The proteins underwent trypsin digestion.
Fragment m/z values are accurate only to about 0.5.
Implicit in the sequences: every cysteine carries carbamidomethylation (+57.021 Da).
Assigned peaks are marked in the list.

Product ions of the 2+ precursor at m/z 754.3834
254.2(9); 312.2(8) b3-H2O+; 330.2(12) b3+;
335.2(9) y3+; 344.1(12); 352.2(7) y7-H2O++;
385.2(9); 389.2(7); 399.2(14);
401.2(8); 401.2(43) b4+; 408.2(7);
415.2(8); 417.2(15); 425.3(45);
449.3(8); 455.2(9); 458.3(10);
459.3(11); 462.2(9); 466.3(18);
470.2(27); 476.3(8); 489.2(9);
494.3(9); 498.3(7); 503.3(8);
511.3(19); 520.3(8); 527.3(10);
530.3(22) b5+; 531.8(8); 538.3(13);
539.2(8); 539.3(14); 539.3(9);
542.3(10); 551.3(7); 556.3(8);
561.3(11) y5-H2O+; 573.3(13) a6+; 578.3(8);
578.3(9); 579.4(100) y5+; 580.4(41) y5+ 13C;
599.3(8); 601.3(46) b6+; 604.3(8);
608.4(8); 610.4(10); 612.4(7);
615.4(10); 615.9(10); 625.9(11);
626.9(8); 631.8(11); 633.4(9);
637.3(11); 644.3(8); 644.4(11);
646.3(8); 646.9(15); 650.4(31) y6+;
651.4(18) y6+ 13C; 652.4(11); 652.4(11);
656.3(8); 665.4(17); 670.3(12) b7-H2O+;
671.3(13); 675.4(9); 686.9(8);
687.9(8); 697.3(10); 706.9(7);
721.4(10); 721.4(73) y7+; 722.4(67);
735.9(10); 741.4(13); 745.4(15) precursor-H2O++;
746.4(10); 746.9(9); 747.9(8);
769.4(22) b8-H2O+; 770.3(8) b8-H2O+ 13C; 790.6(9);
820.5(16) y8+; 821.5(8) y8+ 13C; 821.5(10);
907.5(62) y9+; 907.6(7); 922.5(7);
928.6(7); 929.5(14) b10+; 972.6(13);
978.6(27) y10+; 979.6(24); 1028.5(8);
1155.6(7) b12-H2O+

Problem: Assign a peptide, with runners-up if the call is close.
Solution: LSEAEASVAAPFTSK
Estimated confidence: very strong

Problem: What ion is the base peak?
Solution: Peak at m/z 579.4, assigned y5+: the last 5 residues (PFTSK), charge 1+.